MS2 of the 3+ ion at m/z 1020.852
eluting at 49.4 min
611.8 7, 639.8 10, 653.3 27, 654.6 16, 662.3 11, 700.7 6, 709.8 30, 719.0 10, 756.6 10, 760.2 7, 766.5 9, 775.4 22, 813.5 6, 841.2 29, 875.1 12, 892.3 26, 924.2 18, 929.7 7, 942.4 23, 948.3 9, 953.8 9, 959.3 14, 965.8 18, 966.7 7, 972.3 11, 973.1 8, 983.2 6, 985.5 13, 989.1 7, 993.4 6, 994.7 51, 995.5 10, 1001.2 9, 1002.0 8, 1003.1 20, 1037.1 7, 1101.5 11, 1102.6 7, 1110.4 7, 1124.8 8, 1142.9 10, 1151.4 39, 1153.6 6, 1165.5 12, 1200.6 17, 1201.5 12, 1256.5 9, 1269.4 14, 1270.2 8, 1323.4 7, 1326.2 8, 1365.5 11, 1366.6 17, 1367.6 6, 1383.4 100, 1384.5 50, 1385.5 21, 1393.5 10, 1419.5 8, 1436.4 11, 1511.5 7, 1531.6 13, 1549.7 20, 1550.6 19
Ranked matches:
* ALSDHHVYLEGTLLKPNMVTPGHACTQK - 0.90
Modifications: none | Molecular formula: C134H214N38O40S2 | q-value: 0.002 | Measured neutral mass: 3059.534 Da
Annotation:
  1383.4 y13
  1384.5 y13 13C
  1151.4 y21²⁺
  841.2 y8
  892.3 y24³⁺
  942.4 y9
  775.4 b14²⁺
  1549.7 b14
  1550.6 b14 13C
  1200.6 y22²⁺
  1366.6 y13-NH3
  1269.4 y12-NH3 or y23²⁺
  1165.5 b10
  662.3 b12²⁺
  972.3 b27³⁺
  1101.5 b20-H2O²⁺
  1436.4 b13
  1365.5 y13-H2O
  756.6 y14²⁺
  719.0 b13²⁺
  1393.5 b26²⁺
  1256.5 b23²⁺
  766.5 b14-H2O²⁺
  948.3 y18²⁺
  1110.4 b20²⁺
  1323.4 b12
  611.8 b11²⁺
  1511.5 y14
  760.2 b7
  1367.6 y13-NH3 13C

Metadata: Cleavage enzyme: trypsin. Method used for fragmentation: CID. The fragment scans are low resolution (about ±0.5 m/z).